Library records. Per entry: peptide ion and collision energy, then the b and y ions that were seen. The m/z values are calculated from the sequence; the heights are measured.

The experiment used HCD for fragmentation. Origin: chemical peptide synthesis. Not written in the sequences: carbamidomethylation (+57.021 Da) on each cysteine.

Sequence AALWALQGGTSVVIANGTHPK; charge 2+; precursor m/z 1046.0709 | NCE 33
147.113 (31)[y1]  256.166 (64)[b3]
442.245 (90)[b4]  513.282 (80)[b5]
539.294 (60)[y5]  626.366 (68)[b6]
724.374 (95)[y7]  837.458 (47)[y8]
936.526 (55)[y9]  1337.717 (100)[y14]
1465.776 (50)[y15]

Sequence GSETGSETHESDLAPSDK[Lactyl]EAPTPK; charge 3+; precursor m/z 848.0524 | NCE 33
147.113 (32)[y1]  244.166 (77)[y2]
345.213 (15)[y3]  442.266 (14)[y4]
513.303 (25)[y5]  571.290 (94)[y10++]
642.346 (11)[y6]  842.462 (13)[y7]
957.489 (11)[y8]  1044.521 (39)[y9]
1141.573 (100)[y10]  1212.611 (14)[y11]
1217.455 (29)[b12]  1330.539 (23)[b13]
1401.576 (27)[b14]

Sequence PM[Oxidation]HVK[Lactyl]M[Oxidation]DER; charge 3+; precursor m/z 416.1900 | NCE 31
175.119 (61)[y1]  191.581 (7)[b3++]
241.115 (8)[b4++]  245.095 (22)[b2]
304.162 (100)[y2]  341.173 (37)[b5++]
382.154 (48)[b3]  383.674 (26)[y5++]
419.188 (27)[y3]  433.208 (10)[y6++]
472.204 (3)[b7++]  481.223 (24)[b4]
501.737 (9)[y7++]  566.224 (43)[y4]
575.255 (19)[y8++]  681.339 (3)[b5]
766.340 (16)[y5]  828.374 (1)[b6]
865.408 (6)[y6]

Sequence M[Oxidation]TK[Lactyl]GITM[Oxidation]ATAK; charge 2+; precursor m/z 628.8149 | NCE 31
147.113 (34)[y1]  218.150 (20)[y2]
249.090 (22)[b2]  319.198 (17)[y3]
376.205 (6)[y7++]  390.235 (10)[y4]
449.206 (26)[b3]  504.773 (18)[y9++]
506.228 (9)[b4]  537.270 (13)[y5]
555.297 (5)[y10++]  619.312 (16)[b5]
638.318 (64)[y6]  720.360 (7)[b6]
751.402 (6)[y7]  808.423 (100)[y8]
938.432 (1)[b8]  1008.539 (29)[y9]
1039.480 (1)[b9]  1109.587 (5)[y10]

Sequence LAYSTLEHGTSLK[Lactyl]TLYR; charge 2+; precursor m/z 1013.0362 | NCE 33
175.119 (21)[y1]  185.128 (18)[b2]
338.182 (7)[y2]  348.192 (13)[b3]
435.224 (4)[b4]  451.266 (5)[y3]
536.271 (6)[b5]  552.314 (13)[y4]
624.341 (11)[y10++]  752.430 (9)[y5]
795.928 (6)[y13++]  839.444 (12)[y14++]
915.457 (12)[b8]  920.976 (13)[y15++]
952.546 (16)[y7]  956.494 (5)[y16++]
1053.594 (18)[y8]  1110.615 (100)[y9]
1247.674 (76)[y10]  1376.717 (46)[y11]
1473.758 (6)[b13]  1489.801 (19)[y12]
1590.849 (8)[y13]

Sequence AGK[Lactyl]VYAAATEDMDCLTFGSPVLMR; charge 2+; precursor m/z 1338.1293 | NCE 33
175.119 (46)[y1]  329.182 (100)[b3]
419.243 (14)[y3]  428.250 (18)[b4]
615.365 (17)[y5]  759.418 (27)[y7]
906.487 (18)[y8]  1007.534 (17)[y9]